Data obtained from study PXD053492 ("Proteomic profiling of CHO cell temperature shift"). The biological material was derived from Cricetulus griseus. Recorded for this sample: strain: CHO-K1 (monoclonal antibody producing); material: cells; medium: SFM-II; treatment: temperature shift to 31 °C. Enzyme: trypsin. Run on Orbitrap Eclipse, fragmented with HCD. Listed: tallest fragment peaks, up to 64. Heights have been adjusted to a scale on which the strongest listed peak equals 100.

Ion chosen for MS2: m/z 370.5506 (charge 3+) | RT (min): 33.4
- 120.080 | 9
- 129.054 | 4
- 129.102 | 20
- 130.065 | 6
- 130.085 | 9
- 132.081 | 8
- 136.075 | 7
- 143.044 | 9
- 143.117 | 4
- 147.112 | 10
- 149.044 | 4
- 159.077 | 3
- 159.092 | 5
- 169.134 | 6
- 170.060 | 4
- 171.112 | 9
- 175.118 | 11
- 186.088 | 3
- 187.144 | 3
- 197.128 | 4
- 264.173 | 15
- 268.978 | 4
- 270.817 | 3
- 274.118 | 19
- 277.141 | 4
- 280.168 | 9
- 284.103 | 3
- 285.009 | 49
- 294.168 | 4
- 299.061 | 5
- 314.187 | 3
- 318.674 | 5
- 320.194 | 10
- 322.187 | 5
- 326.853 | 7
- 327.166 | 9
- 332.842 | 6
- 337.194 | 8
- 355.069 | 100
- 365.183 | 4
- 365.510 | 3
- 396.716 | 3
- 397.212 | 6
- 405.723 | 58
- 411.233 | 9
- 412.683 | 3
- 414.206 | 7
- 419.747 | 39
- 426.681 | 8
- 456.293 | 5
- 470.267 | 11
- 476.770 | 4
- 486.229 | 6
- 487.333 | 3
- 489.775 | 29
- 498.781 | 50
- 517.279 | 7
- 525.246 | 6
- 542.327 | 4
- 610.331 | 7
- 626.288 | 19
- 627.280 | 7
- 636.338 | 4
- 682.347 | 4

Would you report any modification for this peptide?
No modification to report.

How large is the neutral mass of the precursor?
1108.630 Da, from (m/z − 1.00728) × 3.

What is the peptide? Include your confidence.
LGTPVDRPVR
Confidence: 95%
Alternative assignments: none in contention

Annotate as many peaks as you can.
143.12 = a(2) | 171.11 = b(2) | 175.12 = y(1) | 264.17 = y(4)^2+ | 280.17 = y(7)^3+ | 411.23 = y(7)-17^2+ | 419.75 = y(7)^2+ | 470.27 = y(8)^2+ | 489.78 = y(9)-18^2+ | 498.78 = y(9)^2+